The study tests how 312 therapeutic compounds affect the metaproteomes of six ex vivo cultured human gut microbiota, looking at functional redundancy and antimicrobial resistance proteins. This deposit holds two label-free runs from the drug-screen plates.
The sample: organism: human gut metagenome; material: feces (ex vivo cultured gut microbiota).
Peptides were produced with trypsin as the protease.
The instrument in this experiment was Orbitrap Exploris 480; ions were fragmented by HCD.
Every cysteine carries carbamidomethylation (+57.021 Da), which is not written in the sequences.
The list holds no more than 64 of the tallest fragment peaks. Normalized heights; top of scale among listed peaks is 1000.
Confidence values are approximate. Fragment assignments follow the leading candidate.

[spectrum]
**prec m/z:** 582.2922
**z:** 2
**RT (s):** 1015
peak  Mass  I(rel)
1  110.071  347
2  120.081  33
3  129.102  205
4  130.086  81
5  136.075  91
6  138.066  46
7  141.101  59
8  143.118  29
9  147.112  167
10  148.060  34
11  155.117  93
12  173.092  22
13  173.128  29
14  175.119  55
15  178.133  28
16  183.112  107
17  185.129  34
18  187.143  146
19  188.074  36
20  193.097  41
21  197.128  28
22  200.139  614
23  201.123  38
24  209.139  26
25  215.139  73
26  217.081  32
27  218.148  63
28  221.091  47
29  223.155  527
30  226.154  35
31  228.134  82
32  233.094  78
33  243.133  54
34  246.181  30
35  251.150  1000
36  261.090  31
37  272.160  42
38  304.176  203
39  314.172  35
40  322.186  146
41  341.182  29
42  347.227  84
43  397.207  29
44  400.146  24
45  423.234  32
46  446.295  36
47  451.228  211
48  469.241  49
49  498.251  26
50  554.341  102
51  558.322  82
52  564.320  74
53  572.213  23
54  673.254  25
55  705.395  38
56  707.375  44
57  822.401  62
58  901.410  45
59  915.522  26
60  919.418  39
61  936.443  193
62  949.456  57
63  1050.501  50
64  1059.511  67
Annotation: 147.112 -> y1 +K, 246.181 -> y2 +V, 347.227 -> y3 +T, 446.295 -> y4 +V, 707.375 -> y6 +CT, 822.401 -> y7 +D, 936.443 -> y8 +N, 228.134 -> b2 +NL, 129.102 -> y1-H2O, 130.086 -> y1-NH3, 919.418 -> y8-NH3, 200.139 -> a2
Top candidate: NLNDCTVTVK
Confidence: 99%
Other contenders: none found
Modifications: only the fixed ones
Molecular formula: C47H82N14O18S
Monoisotopic mass: 1162.5652 Da
Precursor mass error: +4.0 ppm
Backbone bonds with an ion: 7 of 9
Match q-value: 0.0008